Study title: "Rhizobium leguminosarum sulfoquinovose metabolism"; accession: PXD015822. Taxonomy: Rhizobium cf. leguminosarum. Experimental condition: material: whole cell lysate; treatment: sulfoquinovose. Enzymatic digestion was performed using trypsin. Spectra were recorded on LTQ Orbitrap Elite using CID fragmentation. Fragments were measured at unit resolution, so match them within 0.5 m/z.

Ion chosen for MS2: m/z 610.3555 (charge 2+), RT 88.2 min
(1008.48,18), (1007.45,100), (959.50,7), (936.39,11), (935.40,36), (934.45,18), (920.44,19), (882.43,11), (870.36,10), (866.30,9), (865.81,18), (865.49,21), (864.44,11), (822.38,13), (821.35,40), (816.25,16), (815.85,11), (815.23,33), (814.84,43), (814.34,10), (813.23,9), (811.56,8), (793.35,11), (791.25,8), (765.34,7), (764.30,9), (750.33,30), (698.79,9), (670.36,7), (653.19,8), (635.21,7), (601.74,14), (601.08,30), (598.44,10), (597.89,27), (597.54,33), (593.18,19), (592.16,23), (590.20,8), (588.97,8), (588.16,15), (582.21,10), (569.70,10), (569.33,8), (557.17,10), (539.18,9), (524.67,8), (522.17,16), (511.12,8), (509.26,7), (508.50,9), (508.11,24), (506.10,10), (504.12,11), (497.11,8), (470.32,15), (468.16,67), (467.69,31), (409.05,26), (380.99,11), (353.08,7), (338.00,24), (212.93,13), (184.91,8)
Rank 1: LVSVADLIAYR
Match confidence: confident, 99%
Mods: none
Calculated monoisotopic mass: 1218.6972 Da
Backbone bonds with an ion: 8 of 10
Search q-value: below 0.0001
Measured neutral mass: 1218.696 Da
Stretches of unproven order: L1-V2, Y10-R11
Ion assignments: 1007.45 is y9, 821.35 is y7, 750.33 is y6, 409.05 is y3, 338.00 is y2, 920.44 is y8, 1008.48 is y9 M+1, 522.17 is y4, 470.32 is b5, 212.93 is b2, 822.38 is y7 M+1, 504.12 is y4-H2O or y9++, 882.43 is b9, 864.44 is b9-H2O, 793.35 is b8-H2O, 811.56 is b8, 635.21 is y5, 670.36 is a7